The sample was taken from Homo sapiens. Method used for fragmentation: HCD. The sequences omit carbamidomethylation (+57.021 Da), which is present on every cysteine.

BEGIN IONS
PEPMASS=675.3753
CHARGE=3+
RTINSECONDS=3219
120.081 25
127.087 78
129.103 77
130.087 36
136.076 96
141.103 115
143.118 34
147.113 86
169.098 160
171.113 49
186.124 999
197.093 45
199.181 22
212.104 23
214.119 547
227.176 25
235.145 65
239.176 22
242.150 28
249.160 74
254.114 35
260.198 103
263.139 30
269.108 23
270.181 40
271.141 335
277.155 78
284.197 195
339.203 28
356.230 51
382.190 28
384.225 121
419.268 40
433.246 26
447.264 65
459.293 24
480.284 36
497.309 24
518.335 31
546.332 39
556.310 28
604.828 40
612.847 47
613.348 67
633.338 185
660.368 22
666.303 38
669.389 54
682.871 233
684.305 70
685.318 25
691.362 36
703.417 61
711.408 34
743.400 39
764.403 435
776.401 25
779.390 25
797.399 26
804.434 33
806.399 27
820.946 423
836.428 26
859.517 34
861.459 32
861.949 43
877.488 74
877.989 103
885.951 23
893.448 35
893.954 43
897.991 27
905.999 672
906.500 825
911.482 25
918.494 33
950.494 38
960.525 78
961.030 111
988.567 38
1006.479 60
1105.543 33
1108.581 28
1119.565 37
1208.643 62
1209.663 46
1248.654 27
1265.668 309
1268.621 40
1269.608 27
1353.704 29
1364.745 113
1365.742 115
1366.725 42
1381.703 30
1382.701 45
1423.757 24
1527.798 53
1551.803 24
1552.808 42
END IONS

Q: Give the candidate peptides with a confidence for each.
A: NVGLLYVGGYERPFAQIK
How sure: 99%

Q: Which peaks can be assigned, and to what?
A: 186.124 a2, 906.500 y16(2+) iso1, 905.999 y16(2+), 214.119 b2, 764.403 y13(2+), 820.946 y14(2+), 271.141 b3, 1265.668 y11, 682.871 y12(2+), 284.197 int GLL, 633.338 y11(2+), 384.225 b4, 1365.742 y12 iso1, 1364.745 y12, 260.198 y2, 877.989 y15(2+) iso1, 136.076 imm Y, 147.113 y1, 277.155 int LY, 129.103 y1-H2O, 877.488 y15(2+), 249.160 int LY-CO, 235.145 int YV-CO, 447.264 int GLLY, 1208.643 y10, 703.417 y6, 1527.798 y13, 356.230 a4, 171.113 int GL, 197.093 b2-NH3, 604.828 y10(2+), 270.181 int VGL, 988.567 y8, 130.087 y1-NH3, 480.284 b5-NH3, 254.114 b3-NH3, 859.517 y7, 143.118 int GL-CO, 263.139 int YV, 242.150 int QI, 433.246 int LYVG, 120.081 imm F, 227.176 int LL, 459.293 y4, 497.309 b5, 199.181 int LL-CO, 660.368 b6